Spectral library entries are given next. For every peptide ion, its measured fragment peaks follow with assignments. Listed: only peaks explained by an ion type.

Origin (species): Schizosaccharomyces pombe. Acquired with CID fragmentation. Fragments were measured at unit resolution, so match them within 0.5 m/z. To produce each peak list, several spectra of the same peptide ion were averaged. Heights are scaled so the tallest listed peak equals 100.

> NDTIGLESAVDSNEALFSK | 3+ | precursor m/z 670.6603
381.20 88 y3
444.40 15 b4
494.20 23 y4
555.40 28 y10^2
565.40 30 y5
591.20 20 y11^2
614.40 50 b6
615.50 16 b6 isotope
694.50 31 y6
699.00 32 y13^2
723.60 34 b14^2
743.50 21 b7
759.00 55 b15^2
784.30 55 y15^2
815.60 100 b16^2
889.10 84 b17^2
891.30 35 y17^2
895.60 32 y8
901.40 34 b9
932.60 80 b18^2
1010.50 65 y9
Match probability: 99%

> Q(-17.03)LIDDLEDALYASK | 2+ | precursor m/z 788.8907
234.20 6 y2
305.20 20 y3
338.20 2 b3
453.20 3 b4
468.30 75 y4
568.30 22 b5
581.30 19 y5
652.40 10 y6
676.90 9 y12^2
681.30 28 b6
749.40 6 y7-H2O
767.40 45 y7
768.40 7 y7 isotope
780.00 12 parent-H2O^2
810.30 18 b7
878.50 6 y8-H2O
896.40 38 y8
925.40 8 b8
978.40 3 b9-H2O
996.30 44 b9
1009.50 10 y9
1091.50 4 b10-H2O
1109.40 100 b10
1110.40 9 b10 isotope
1124.60 7 y10
1221.50 3 y11-H2O
1239.50 10 y11
1254.50 4 b11-H2O
1272.40 62 b11
1325.50 2 b12-H2O
1343.40 54 b12
1430.50 20 b13
Match probability: 99%

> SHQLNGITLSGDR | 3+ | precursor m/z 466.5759
175.20 7 y1
324.80 16 y6^2
335.10 8 b3-H2O
347.10 68 y3
353.40 52 b3
366.90 34 b7-H2O^2
375.70 26 b7^2
381.50 15 y7^2
426.40 16 b8^2
434.20 100 y4
435.10 15 y4 isotope
473.90 14 b9-H2O^2
483.10 20 b9^2
526.60 41 b10^2
545.80 5 b11-H2O^2
547.50 17 y5
648.40 69 y6
649.50 10 y6 isotope
750.40 21 b7
Match probability: 99%

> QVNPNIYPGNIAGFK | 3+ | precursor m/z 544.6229
333.90 8 b6^2
402.40 50 y8^2
415.40 28 b7^2
463.80 3 b8^2
483.90 9 y9^2
553.20 9 b5
646.00 4 y12^2
648.40 6 b6-H2O
649.40 12 y6
666.40 73 b6
667.40 15 b6 isotope
706.50 5 y7
803.50 100 y8
804.40 22 y8 isotope
829.40 19 b7
830.50 4 b7 isotope
966.60 6 y9
Match probability: 99%

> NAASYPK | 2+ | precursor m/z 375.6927
129.10 3 y1-H2O
147.10 6 y1
158.10 18 a2
186.10 27 b2
229.10 3 a3
244.20 5 y2
257.10 10 b3
327.20 5 b4-NH3
344.20 4 b4
367.00 73 parent-H2O^2
407.20 6 y3
494.30 30 y4
565.30 100 y5
566.30 11 y5 isotope
636.30 4 y6
Match probability: 99%